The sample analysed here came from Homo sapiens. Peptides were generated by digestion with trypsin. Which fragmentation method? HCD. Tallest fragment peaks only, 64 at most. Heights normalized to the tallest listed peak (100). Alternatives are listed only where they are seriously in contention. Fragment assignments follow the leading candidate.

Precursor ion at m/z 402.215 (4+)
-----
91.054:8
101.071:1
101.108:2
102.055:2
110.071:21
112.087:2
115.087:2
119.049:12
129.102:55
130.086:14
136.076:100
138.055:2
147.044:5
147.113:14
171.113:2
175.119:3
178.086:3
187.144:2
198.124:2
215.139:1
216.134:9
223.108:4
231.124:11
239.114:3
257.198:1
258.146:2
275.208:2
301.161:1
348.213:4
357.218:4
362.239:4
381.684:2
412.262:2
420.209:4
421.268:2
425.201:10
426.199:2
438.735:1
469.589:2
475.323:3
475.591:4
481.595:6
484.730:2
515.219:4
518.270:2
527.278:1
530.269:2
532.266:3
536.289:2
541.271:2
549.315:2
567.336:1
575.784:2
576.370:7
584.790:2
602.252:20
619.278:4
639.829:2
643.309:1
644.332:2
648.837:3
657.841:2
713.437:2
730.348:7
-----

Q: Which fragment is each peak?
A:
147.11: y1 +K
275.21: y2 +K
362.24: y3 +S
475.32: y4 +L
576.37: y5 +T
713.44: y6 +H
357.22: y6 2+
421.27: y7 2+ +K
481.60: y13 3+
129.10: y1-H2O
130.09: y1-NH3
257.20: y2-H2O
348.21: y6-H2O 2+
412.26: y7-H2O 2+
223.11: a2
187.14: int. TL-CO
198.12: int. SK-H2O
215.14: int. TL
216.13: int. SK
239.11: int. HT
301.16: int. SGR
101.11: immonium K
102.06: immonium E
110.07: immonium H
112.09: immonium R-NH3
136.08: immonium Y

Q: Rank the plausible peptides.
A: YSGREGDKHTLSKK
Match probability: 0.99
Other candidates: none in contention

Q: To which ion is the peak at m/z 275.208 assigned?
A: The m/z 275.208 peak is y2, meaning the last 2 residues (KK), charge 1+.

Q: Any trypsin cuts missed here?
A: Missed cleavage count: 3; located after R4, K8 and K13.